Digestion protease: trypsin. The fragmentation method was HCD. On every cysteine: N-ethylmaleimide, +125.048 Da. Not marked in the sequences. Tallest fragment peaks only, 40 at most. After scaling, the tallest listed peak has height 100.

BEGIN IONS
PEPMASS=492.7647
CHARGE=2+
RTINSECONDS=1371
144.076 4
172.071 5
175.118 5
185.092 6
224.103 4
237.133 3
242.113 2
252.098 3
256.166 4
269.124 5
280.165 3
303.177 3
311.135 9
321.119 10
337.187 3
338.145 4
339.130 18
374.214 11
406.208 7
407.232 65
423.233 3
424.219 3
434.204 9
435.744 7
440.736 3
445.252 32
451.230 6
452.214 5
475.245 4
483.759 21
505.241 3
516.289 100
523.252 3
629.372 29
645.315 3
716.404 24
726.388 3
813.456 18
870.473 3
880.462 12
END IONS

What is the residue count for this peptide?
Residue count: 10.

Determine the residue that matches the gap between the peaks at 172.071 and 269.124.
The peaks are 97.053 apart, matching proline (P) with residue mass 97.053.

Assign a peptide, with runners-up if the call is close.
#1 NGPSIAAAQR [99%]

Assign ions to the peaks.
- y1, 175.12
- y2, 303.18
- y3, 374.21
- y4, 445.25
- y5, 516.29
- y6, 629.37
- y7, 716.40
- y8, 813.46
- y8++, 407.23
- y9, 870.47
- y9++, 435.74
- b2, 172.07
- b3, 269.12
- b3-NH3, 252.10
- b4-H2O, 338.15
- b4-NH3, 339.13
- b5-H2O, 451.23
- b5-NH3, 452.21
- b6-NH3, 523.25
- a2, 144.08
- parent-H2O++, 483.76
- int PS, 185.09
- int GPS-H2O, 224.10
- int GPS, 242.11
- int IAA, 256.17

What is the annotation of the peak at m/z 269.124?
The annotation at m/z 269.124 is b3, which stands for the first 3 residues (NGP), charge 1+.

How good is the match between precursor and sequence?
The theoretical m/z is 492.7647, which gives an error of 0.0 ppm.

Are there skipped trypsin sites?
No site was missed.

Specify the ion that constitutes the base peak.
That's y5 at m/z 516.289, in other words the last 5 residues (AAAQR), charge 1+.